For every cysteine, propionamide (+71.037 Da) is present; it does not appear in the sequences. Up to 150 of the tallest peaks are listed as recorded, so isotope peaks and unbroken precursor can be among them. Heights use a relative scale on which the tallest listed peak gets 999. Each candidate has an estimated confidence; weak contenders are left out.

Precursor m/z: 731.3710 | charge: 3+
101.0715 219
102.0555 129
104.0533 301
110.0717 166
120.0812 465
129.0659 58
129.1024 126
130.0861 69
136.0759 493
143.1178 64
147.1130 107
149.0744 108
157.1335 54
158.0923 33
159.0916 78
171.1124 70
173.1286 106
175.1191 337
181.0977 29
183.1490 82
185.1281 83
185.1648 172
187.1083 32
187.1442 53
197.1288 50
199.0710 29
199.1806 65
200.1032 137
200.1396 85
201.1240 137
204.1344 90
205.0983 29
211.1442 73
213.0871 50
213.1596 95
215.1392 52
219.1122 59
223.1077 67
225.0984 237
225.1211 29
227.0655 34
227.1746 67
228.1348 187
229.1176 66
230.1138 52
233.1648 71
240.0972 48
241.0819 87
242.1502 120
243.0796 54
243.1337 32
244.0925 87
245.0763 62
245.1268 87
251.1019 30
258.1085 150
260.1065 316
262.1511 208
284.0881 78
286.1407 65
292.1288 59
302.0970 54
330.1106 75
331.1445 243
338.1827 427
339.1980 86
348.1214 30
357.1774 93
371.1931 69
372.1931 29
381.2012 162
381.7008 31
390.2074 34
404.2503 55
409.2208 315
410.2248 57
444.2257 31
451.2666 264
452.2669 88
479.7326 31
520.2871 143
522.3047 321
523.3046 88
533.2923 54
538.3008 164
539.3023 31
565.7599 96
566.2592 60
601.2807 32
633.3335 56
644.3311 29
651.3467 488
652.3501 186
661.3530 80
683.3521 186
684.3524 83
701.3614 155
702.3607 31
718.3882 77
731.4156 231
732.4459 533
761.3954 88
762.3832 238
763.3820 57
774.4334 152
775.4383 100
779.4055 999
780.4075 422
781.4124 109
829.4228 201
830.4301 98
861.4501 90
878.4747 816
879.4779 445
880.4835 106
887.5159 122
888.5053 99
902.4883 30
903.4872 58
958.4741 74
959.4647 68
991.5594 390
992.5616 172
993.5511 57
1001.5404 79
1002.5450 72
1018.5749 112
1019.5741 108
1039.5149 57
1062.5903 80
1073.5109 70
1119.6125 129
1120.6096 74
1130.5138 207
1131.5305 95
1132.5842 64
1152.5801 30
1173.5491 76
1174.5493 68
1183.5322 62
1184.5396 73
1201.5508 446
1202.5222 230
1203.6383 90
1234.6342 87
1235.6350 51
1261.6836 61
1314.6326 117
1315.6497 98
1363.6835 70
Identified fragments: 779.41: y6 | 878.47: y7 | 136.08: immonium Y | 651.35: y5 | 120.08: immonium F | 1201.55: b11 | 879.48: y7 iso1 | 338.18: b3 | 780.41: y6 iso1 | 991.56: y8 | 175.12: y1 | 522.30: y4 | 409.22: y3 | 451.27: b4 | 762.38: y6-NH3 | 225.10: b2 | 101.07: immonium Q | 262.15: y2 | 1130.51: b10 | 829.42: b7 | 228.13: int VQ | 652.35: y5 iso1 | 683.35: b6-H2O | 992.56: y8 iso1 | 185.16: int LV-CO | 110.07: immonium H | 538.30: b5 | 381.20: y6-H2O++ | 701.36: b6 | 258.11: int QE | 520.29: b5-H2O | 201.12: int IS | 102.06: immonium E | 1119.61: y10 | 242.15: int GAL | 1314.63: b12 | 781.41: y6 iso2 | 173.13: int IS-CO | 880.48: y7 iso2 | 830.43: b7 iso1 | 565.76: b10++ | 213.16: int LV | 357.18: int VQE | 861.45: y7-NH3 | 523.30: y4 iso1 | 761.40: y6-H2O | 452.27: b4 iso1 | 244.09: int DGA | 1234.63: y11 | 245.13: y2-NH3 | 200.14: int VQ-CO | 185.13: int AL | 684.35: b6-H2O iso1 | 1062.59: y9 | 284.09: int EDG-H2O | 1173.55: a11 | 1120.61: y10 iso1 | 1184.54: b11-H2O iso1 | 1363.68: y12 | 371.19: int QEL | 1174.55: a11 iso1 | 227.17: int LI | 223.11: int SY-CO | 199.18: int LI-CO | 1183.53: b11-H2O | 245.08: int ED | 566.26: b10++ iso1 | 292.13: int YQ | 129.07: int GA | 763.38: y6-NH3 iso1 | 410.22: y3 iso1 | 633.33: y5-H2O | 302.10: int EDG | 157.13: int AL-CO | 230.11: int QE-CO | 215.14: int EL-CO | 1235.64: y11 iso1 | 240.10: int QE-H2O | 227.07: int ED-H2O | 390.21: y6++ | 158.09: y1-NH3 | 243.13: int EL | 601.28: b11++ | 702.36: y18+++ | 539.30: b5 iso1 | 381.70: y6-H2O++ iso1 | 479.73: b8++ | 251.10: int SY | 372.19: int QEL iso1
Top hit: SHLISYQEDGALVQELFSR (75%); or SHLLSYQEDGALVQELFSR (25%)
The sequence fits with Ile and with Leu.

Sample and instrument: Peptides were produced with trypsin as the protease. Analysis was carried out on Q Exactive.